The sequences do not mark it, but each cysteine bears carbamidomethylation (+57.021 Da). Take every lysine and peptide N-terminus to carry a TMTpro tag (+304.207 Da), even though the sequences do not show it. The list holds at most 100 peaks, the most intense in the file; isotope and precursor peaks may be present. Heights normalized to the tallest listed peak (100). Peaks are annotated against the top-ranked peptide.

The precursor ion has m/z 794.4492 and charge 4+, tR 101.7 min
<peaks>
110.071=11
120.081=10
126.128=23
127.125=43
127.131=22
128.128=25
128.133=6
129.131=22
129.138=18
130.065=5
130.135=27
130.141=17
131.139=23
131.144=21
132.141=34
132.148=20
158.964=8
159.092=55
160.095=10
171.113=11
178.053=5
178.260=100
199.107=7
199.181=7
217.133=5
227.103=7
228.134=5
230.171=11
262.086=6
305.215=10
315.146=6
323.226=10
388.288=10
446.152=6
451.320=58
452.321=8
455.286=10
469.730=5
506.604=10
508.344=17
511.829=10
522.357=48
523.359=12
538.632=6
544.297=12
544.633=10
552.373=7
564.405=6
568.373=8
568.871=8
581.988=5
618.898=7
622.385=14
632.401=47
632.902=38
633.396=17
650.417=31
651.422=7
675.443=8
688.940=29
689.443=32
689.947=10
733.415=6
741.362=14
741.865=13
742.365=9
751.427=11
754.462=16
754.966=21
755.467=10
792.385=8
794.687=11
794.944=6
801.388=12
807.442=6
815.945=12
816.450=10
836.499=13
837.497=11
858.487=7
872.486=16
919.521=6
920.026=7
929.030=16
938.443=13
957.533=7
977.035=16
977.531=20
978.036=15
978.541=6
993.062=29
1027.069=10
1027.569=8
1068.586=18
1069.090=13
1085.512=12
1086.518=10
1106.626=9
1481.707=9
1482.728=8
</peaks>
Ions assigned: 451.320 = y1; 159.092 = Imm-W; 522.357 = y2; 632.401 = b6++; 127.125 = tag reporter; 632.902 = b6++ M+1; 132.141 = tag reporter; 689.443 = b7++ M+1; 650.417 = y3; 688.940 = b7++; 130.135 = tag reporter; 128.128 = tag reporter; 126.128 = tag reporter; 131.139 = tag reporter; 127.131 = tag reporter; 129.131 = tag reporter; 131.144 = tag reporter; 754.966 = b8++ M+1; 132.148 = tag reporter; 977.531 = b12++ M+1; 129.138 = tag reporter; 1068.586 = b14-NH3++; 130.141 = tag reporter; 754.462 = b8++; 977.035 = b12++; 978.036 = b12++ M+2; 836.499 = y4; 1069.090 = b14-NH3++ M+1; 523.359 = y2 M+1; 837.497 = y4 M+1; 160.095 = Imm-W M+1; 511.829 = b4++; 689.947 = b7++ M+2; 455.286 = b3++; 755.467 = b8++ M+2; 305.215 = tag ion; 568.871 = b5++ M+1; 452.321 = y1 M+1; 568.373 = b5++; 920.026 = b11++ M+1; 651.422 = y3 M+1; 978.541 = b12++ M+3; 128.133 = tag reporter; 446.152 = int SQDD; 919.521 = b11++
Candidates:
* KGDILQIMSQDDVTWWQAK [90%]
Calculated mass: 3173.7365 Da
Error: +9.8 ppm
Intensity explained: 59%
Bonds covered: 12 of 18
Protein match: MAGUK p55 subfamily member 7 (Mpp7, Q8BVD5)
Organism: Mus musculus
Precursor neutral mass: 3173.768 Da

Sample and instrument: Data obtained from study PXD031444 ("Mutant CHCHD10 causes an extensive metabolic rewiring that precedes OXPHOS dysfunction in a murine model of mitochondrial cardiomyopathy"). The origin of the sample is Mus musculus. Conditions of this sample: material: heart. Digested with trypsin. Fragment spectra were generated by HCD and measured on Orbitrap Fusion Lumos.